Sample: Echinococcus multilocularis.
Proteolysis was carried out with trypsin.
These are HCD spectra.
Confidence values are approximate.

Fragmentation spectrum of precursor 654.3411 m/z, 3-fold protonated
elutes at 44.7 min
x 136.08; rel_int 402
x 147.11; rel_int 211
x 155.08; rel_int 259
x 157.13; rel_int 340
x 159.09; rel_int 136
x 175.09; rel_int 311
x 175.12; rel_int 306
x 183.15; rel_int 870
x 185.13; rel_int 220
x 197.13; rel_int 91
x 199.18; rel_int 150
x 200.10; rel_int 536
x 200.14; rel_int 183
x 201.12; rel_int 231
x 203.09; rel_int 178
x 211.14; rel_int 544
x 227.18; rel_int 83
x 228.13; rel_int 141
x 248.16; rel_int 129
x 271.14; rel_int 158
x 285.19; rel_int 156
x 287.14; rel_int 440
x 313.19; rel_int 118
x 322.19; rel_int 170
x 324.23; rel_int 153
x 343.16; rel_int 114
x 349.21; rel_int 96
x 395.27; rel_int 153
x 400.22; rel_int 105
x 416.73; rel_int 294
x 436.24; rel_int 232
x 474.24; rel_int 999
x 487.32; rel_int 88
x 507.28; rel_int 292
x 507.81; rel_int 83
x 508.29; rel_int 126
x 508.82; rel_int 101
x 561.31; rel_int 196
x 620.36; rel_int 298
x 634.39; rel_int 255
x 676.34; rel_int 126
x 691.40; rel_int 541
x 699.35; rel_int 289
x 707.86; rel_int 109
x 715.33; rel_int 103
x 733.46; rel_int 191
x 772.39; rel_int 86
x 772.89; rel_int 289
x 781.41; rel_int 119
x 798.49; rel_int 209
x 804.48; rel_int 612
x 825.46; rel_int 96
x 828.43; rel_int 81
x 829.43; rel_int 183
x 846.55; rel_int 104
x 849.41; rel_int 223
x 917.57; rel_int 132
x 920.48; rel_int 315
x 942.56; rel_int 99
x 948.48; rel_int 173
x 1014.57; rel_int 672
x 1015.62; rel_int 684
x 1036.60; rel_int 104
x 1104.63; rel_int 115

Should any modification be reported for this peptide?
Yes, specifically acetylation on the N-terminus.

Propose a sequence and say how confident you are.
1. [Acetyl]-MLIFPVRDDRDLWSR: secure, 99%

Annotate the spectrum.
imm W at 159.09, y1 at 175.12, b2 at 287.14, b3 at 400.22, y6^2+ at 416.73, y7^2+ at 474.24, y4 at 561.31, y5 at 676.34, y11-17^2+ at 699.35, y11^2+ at 707.86, y12-18^2+ at 772.39, y12-17^2+ at 772.89, y13-17^2+ at 829.43

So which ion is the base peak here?
The peak at m/z 474.24 belongs to y7^2+, i.e. the last 7 residues (DRDLWSR), charge 2+.